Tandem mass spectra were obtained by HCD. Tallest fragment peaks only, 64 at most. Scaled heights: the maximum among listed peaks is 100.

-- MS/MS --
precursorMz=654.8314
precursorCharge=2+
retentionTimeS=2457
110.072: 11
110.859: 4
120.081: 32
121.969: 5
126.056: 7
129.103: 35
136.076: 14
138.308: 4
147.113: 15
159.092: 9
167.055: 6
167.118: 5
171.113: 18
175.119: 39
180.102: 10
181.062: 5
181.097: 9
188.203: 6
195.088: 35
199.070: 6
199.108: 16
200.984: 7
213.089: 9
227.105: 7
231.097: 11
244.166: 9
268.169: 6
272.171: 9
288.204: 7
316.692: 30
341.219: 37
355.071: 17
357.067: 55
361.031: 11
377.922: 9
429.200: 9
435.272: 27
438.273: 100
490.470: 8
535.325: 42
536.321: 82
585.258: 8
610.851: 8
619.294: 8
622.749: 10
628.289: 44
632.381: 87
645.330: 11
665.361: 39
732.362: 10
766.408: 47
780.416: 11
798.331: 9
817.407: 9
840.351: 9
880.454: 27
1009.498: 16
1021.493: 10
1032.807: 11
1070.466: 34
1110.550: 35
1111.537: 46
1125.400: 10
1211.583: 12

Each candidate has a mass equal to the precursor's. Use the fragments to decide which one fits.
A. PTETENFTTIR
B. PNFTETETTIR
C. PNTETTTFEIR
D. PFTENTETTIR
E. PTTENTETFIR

Answer: E
Ion types: b and y; matched: 7 for A, 3 for B, 5 for C, 3 for D and 12 for E.

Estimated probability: 0.99
Fragment ions: 120.081 = imm F; 171.113 = a2; 175.119 = y1; 181.097 = b2-H2O; 199.108 = b2; 288.204 = y2; 429.200 = b4; 435.272 = y3; 536.321 = y4; 665.361 = y5; 766.408 = y6; 880.454 = y7; 1009.498 = y8; 1110.550 = y9; 1211.583 = y10